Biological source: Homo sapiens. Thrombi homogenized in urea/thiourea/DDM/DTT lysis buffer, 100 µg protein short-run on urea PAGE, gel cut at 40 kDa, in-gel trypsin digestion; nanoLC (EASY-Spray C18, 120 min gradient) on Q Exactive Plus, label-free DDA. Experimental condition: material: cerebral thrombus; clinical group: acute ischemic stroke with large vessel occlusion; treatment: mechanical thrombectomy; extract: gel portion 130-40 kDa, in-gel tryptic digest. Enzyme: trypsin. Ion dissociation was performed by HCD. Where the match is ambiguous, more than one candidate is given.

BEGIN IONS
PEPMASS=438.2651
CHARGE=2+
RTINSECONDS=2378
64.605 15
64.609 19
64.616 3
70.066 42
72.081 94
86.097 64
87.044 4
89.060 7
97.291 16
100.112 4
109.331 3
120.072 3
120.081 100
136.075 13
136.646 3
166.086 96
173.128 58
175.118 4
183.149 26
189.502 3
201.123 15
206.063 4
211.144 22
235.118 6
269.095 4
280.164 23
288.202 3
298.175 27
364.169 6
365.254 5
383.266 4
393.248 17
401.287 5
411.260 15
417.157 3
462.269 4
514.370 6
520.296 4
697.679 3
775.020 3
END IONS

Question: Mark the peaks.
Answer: y1+ (166.086); b2+ (201.123); b3+ (298.175); b4+ (411.260); b3-H2O+ (280.164); b4-H2O+ (393.248); a2+ (173.128); a4+ (383.266); LP-CO internal (183.149); LP internal (211.144); imm P (70.066); imm V (72.081); imm L/I (86.097); imm F (120.081)

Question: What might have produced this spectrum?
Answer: SLPISLVF
Probability correct: 85%
Next best: something unlisted [15%]

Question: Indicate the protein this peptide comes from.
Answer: Integrin alpha-M (ITGAM, P11215), residues 964 to 971.

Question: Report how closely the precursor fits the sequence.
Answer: The expected m/z is 438.2655, making the error -0.9 ppm.

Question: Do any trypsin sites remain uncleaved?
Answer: No missed sites.

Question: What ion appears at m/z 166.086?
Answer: m/z 166.086 is assigned as y1+, that is, the last residue (F), charge 1+.